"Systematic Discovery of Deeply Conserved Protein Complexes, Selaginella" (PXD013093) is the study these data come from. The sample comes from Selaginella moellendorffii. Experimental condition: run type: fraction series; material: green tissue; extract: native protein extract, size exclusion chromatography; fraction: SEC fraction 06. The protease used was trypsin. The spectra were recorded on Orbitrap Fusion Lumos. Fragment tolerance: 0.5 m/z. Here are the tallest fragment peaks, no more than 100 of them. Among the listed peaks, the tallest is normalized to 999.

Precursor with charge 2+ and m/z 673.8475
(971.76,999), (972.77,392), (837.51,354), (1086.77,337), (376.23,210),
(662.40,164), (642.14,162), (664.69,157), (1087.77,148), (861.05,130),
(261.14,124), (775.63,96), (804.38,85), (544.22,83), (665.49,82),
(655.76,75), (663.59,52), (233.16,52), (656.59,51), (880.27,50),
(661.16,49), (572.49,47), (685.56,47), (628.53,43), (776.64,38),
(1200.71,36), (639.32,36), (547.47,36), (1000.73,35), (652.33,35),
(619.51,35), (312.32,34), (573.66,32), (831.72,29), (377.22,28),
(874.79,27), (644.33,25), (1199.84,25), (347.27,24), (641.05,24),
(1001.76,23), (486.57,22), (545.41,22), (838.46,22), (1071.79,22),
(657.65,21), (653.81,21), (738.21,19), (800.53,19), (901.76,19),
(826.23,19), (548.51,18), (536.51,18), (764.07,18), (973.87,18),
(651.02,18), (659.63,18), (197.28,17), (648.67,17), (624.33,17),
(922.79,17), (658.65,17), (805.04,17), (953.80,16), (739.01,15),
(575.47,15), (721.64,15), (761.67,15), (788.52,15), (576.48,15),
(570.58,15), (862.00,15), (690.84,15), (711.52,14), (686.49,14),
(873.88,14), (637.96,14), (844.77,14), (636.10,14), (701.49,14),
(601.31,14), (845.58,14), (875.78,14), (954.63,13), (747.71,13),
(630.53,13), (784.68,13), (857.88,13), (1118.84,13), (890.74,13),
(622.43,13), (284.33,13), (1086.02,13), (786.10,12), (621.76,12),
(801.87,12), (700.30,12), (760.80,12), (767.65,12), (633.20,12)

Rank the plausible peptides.
  M[Oxidation]LDPVIDSIAEK (confidence 99%)

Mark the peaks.
b_2+ 261.14 | y_3+ 347.27 | b_3+ 376.23 | b_3+ isotope 377.22 | y_9++ 486.57 | y_10++ 544.22 | y_5+ 547.47 | b_5+ 572.49 | y_6+ 662.40 | y_6+ isotope 663.59 | parent-H2O++ 664.69 | b_6+ 685.56 | b_6+ isotope 686.49 | y_7+ 775.63 | y_7+ isotope 776.64 | y_8+ 874.79 | y_8+ isotope 875.78 | y_9+ 971.76 | y_9+ isotope 972.77 | b_9+ 1000.73 | b_9+ isotope 1001.76 | b_10+ 1071.79 | y_10+ 1086.77 | y_10+ isotope 1087.77 | y_11+ 1199.84 | b_11+ 1200.71

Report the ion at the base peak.
m/z 971.76 represents y_9+, namely the last 9 residues (PVIDSIAEK), charge 1+.